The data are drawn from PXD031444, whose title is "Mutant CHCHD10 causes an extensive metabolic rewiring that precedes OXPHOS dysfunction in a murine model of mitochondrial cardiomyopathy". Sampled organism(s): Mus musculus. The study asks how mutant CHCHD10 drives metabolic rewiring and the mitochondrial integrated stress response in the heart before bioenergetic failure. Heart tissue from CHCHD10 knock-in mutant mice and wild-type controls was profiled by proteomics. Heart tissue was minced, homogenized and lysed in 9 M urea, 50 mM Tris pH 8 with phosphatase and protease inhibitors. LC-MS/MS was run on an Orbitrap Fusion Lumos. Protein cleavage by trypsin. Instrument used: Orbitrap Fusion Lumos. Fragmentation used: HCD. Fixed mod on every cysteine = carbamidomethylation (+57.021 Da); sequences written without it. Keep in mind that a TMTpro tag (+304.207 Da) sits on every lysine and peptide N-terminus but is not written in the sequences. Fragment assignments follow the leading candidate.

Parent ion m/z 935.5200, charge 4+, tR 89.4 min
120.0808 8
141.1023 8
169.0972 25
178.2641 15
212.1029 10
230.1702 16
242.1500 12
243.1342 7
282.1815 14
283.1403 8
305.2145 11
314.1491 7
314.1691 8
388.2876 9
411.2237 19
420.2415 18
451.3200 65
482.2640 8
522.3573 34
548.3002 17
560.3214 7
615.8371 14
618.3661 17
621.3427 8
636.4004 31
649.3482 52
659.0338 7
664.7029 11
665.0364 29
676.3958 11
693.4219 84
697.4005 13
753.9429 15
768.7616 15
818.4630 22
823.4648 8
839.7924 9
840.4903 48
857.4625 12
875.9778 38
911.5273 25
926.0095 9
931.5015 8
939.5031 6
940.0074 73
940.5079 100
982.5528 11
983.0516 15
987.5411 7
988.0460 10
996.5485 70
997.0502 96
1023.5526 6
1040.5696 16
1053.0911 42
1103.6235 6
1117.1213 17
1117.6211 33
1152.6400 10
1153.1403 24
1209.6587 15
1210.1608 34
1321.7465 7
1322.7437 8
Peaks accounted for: 451.32 [y1] | 522.36 [y2] | 636.40 [y3] | 693.42 [y4] | 840.49 [y5] | 911.53 [y6] | 1040.57 [y7] | 1321.75 [y10] | 420.24 [b1] | 548.30 [b2] | 649.35 [b3] | 618.37 [b6^2] | 697.40 [b8^2] | 753.94 [b9^2] | 818.46 [b10^2] | 875.98 [b11^2] | 940.01 [b12^2] | 996.55 [b13^2] | 1053.09 [b14^2] | 1117.12 [b15^2] | 1152.64 [b16^2] | 1209.66 [b17^2] | 676.40 [y4-17] | 823.46 [y5-17] | 1023.55 [y7-17] | 931.50 [b12-17^2] | 987.54 [b13-18^2] | 141.10 [PA-28 internal] | 169.10 [PA internal] | 212.10 [NP internal] | 242.15 [QI internal] | 243.13 [LE internal] | 282.18 [PAL internal] | 283.14 [ANP internal] | 314.17 [ALE internal] | 411.22 [PALE internal] | 482.26 [PALEA internal] | 120.08 [Imm-F] | 305.21 [cleaved tag] | 940.51 [b12^2 iso1] | 988.05 [b13-18^2 iso1] | 997.05 [b13^2 iso1] | 1117.62 [b15^2 iso1] | 1153.14 [b16^2 iso1] | 1210.16 [b17^2 iso1] | 1322.74 [y10 iso1]
Proposed sequence: DQTPGKGTLEDQIIQANPALEAFGNAK
Conf.: 0.99
Mods: only the fixed ones; Elemental formula: C146[13C]21H271N37[15N]6O52; Cleavages seen: 21 of 26; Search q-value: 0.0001; Source protein: Myosin-7 (Myh7, Q91Z83); Location: 208-234; Residues whose order the peaks leave open: P4-K6, G7-T8, P18-L20